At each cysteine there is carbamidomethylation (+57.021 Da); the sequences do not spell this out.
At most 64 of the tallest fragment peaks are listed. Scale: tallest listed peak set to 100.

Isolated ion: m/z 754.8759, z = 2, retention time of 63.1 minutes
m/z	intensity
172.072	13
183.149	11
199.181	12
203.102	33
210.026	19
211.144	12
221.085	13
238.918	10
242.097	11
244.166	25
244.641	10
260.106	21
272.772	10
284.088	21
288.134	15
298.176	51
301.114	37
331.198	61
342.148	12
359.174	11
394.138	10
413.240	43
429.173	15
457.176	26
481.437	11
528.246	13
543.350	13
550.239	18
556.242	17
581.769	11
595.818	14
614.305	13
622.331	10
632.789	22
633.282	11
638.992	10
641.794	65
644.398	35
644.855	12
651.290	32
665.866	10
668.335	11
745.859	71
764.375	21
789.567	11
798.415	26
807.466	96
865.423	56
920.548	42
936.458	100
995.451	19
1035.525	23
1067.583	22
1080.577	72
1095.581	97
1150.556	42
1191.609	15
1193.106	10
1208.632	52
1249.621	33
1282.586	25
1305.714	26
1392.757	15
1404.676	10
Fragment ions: 244.166 is y2 | 331.198 is y3 | 543.350 is y5 | 644.398 is y6 | 807.466 is y7 | 920.548 is y8 | 1080.577 is y9 | 1208.632 is y10 | 172.072 is b2 | 301.114 is b3 | 429.173 is b4 | 413.240 is y4-17 | 1191.609 is y10-17 | 595.818 is y10-18(2+) | 284.088 is b3-17
Possible identities: {"NGEQCIYTLVSPK": "99%"}
Modified residues: only the fixed ones
Mass error: +2.1 ppm
Share of listed intensity explained: 32%
Bond coverage: 9 of 12
Protein match: Transcription elongation factor GreA (greA, A0A916NUV3)
Protein's organism: Dehalococcoides mccartyi
Observed mass: 1507.737 Da
Residues the ladder does not order: N1-G2, L9-V10, P12-K13

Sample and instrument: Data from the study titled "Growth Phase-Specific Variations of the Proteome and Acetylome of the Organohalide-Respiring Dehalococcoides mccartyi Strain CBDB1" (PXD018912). The sample was obtained from Dehalococcoides mccartyi CBDB1. Experimental condition: strain: CBDB1; material: cells; medium: carbonate-buffered synthetic medium with acetate, hydrogen and 1,2,3-trichlorobenzene. The proteins were cleaved with trypsin.